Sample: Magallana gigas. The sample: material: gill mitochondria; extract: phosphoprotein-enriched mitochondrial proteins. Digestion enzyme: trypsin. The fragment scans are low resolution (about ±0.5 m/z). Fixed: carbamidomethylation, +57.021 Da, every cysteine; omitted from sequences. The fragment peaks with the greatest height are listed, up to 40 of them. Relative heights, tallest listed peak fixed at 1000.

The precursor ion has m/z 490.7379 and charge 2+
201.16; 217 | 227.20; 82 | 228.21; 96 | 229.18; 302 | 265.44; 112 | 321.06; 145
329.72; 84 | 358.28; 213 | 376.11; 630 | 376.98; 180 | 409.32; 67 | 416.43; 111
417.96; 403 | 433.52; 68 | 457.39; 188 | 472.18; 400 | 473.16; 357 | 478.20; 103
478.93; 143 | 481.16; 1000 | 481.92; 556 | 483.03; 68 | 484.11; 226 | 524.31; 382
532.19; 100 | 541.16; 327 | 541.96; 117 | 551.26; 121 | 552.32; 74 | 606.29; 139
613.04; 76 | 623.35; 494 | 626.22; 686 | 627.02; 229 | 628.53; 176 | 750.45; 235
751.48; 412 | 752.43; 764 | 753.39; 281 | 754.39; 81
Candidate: DLEVDYAR - 0.99
Modifications: none; Formula: C42H65N11O16; Mass error: +0.2 ppm; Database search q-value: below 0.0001
Annotation: y3 (409.32); y4 (524.31); y5 (623.35); y6 (752.43); y7^2 (433.52); b2 (229.18); b3 (358.28); b4 (457.39); y2-H2O (228.21); a2 (201.16); y6+i (753.39)